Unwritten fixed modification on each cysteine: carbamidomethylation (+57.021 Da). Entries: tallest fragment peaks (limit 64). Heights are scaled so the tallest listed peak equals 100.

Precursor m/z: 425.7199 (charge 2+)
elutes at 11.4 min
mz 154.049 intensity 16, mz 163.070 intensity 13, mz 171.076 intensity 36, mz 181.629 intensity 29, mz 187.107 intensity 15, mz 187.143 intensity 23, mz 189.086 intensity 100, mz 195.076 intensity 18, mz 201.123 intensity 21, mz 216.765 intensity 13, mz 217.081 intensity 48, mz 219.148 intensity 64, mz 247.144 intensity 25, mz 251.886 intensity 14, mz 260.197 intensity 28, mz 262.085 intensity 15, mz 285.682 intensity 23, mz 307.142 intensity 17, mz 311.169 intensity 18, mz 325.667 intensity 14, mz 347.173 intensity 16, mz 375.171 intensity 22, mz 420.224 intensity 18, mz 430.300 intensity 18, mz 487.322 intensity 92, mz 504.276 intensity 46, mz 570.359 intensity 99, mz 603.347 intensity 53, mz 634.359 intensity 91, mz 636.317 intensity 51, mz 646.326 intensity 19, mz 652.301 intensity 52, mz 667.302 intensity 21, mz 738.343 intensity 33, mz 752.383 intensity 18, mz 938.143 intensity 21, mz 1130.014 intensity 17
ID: SEM[Oxidation]GGLIK
Reliability: 99%
Mods: oxidation on M3
Molecular formula: C35H63N9O13S
Theoretical neutral mass: 849.4266 Da
Intensity explained: 41%
Backbone bonds with an ion: 4 of 7
From protein: S-(hydroxymethyl)glutathione dehydrogenase (SFA1, P32771)
Position in protein: 334-341
Protein's organism: Saccharomyces cerevisiae
Neutral mass: 849.425 Da
Fragment annotation:
- a2, 189.086
- y6-CH4SO, 570.359
- y5, 487.322
- y6, 634.359
- b2, 217.081
- y2, 260.197
- int. M[Oxidation]GGL, 375.171
- y4, 430.300
- int. M[Oxidation]GG, 262.085

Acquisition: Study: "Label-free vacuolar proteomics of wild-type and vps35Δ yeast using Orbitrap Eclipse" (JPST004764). This one is from Saccharomyces cerevisiae. Sample conditions: strain: BY4741; material: isolated vacuoles; genotype: vps35 deletion; time: stationary phase. Protein digestion was performed with trypsin. The peptide ions were fragmented by HCD; the mass spectrometer was Orbitrap Eclipse.